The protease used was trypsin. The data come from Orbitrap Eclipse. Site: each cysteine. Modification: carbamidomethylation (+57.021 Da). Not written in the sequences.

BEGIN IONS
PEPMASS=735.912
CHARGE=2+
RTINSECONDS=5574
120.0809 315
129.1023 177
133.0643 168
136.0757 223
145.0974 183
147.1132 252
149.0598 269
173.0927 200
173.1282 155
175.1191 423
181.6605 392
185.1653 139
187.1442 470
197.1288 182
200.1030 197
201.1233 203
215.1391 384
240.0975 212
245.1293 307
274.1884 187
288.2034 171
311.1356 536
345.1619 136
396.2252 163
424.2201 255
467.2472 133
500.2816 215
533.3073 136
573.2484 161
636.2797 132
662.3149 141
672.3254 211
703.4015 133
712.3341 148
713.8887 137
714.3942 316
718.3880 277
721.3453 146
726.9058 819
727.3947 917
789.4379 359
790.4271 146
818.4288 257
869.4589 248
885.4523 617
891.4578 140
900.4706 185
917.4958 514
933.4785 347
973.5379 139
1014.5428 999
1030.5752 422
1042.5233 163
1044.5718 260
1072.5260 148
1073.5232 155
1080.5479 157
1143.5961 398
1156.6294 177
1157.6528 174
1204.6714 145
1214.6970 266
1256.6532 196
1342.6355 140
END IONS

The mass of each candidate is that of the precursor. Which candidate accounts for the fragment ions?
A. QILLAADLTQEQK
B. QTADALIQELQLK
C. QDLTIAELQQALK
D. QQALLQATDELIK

Best fit: D
Matches (b and y ions) = 1 for A, 1 for B, 1 for C and 6 for D.

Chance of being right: 99%
Marked peaks: y1-H2O = 129.1023, y1 = 147.1132, b2-NH3 = 240.0975, b3-NH3 = 311.1356, b4-NH3 = 424.2201, y6 = 718.3880, prec-H2O^2+ = 726.9058, prec-NH3^2+ = 727.3947, y7 = 789.4379, y8-NH3 = 900.4706, y8 = 917.4958, y9 = 1030.5752, b10-H2O = 1080.5479, y11 = 1214.6970